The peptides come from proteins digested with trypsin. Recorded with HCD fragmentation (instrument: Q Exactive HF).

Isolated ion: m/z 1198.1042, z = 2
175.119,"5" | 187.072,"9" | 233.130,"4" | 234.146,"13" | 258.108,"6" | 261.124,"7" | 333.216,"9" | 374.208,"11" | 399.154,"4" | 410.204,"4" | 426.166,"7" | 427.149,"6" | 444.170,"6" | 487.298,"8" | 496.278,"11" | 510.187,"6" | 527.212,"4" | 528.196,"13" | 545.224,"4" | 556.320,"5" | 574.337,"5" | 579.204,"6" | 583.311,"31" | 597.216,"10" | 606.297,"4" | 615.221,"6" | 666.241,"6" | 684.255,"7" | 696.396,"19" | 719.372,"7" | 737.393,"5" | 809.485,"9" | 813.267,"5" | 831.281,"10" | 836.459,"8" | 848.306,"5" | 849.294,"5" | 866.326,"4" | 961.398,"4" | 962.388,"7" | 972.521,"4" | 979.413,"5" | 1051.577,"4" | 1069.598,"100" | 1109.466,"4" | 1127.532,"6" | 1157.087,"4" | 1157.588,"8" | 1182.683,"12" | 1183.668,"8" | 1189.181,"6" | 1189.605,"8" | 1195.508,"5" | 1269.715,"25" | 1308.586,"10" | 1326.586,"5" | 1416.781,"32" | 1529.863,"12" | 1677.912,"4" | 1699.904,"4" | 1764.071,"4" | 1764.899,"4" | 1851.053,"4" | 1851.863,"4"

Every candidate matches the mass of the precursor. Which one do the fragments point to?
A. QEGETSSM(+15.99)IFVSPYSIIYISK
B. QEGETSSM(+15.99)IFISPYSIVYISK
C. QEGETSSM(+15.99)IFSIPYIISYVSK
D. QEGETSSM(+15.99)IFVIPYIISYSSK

Best fit: C
Count the b and y ions that match: 9 for A, 12 for B, 17 for C and 9 for D.

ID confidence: near certain
Matched peaks: y9+ 1069.60 | y12+ 1416.78 | y5+ 583.31 | y11+ 1269.72 | y6+ 696.40 | y2+ 234.15 | b5-NH3+ 528.20 | y10+ 1182.68 | y13+ 1529.86 | internal IPY 374.21 | y4+ 496.28 | b12-H2O+ 1308.59 | y7+ 809.49 | y3+ 333.22 | internal EG 187.07 | internal IPYI 487.30 | b9-NH3+ 962.39 | internal PY 261.12 | b4-H2O+ 426.17 | b2+ 258.11 | b6-NH3+ 615.22 | b4-NH3+ 427.15 | b4+ 444.17 | b12+ 1326.59 | internal PYIISY 737.39 | b8-H2O+ 848.31 | b11-H2O+ 1195.51 | b8-NH3+ 849.29 | b9+ 979.41 | b10-NH3+ 1109.47 | y9-H2O+ 1051.58 | internal PY-CO 233.13 | b5-H2O+ 527.21 | b9-H2O+ 961.40 | b8+ 866.33 | b5+ 545.22